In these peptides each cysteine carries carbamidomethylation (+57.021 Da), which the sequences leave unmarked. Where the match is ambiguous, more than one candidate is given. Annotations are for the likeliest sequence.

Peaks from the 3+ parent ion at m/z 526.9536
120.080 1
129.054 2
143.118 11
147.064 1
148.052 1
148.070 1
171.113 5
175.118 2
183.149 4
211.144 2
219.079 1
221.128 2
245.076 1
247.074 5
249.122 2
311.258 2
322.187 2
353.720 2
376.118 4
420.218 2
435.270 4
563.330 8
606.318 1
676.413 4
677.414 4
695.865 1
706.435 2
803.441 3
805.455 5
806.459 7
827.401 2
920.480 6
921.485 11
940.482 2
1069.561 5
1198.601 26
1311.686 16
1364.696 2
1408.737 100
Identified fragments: 175.118 is y1 +R, 420.218 is y4 +TSG, 606.318 is y6 +SV, 1198.601 is y12, 1311.686 is y13 +L, 1408.737 is y14 +P, 171.113 is b2 +AV, 695.865 is y14-H2O^2+, 143.118 is a2, 183.149 is int(PL-CO), 211.144 is int(PL)
Best match: AVPLEAVTGLSVTSGR, carrying a sodium ion in place of a proton (+21.982 Da) at an undetermined site
ID confidence: 0.40
Also possible: -

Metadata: The sample is from Mus musculus. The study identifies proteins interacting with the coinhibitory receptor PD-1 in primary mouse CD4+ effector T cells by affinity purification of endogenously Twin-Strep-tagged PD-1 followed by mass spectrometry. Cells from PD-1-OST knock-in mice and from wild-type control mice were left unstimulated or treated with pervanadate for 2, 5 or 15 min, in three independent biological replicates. Digest: trypsin. The instrument in this experiment was Orbitrap Fusion Lumos. Charge deconvolution was applied to those fragments whose charge was readable.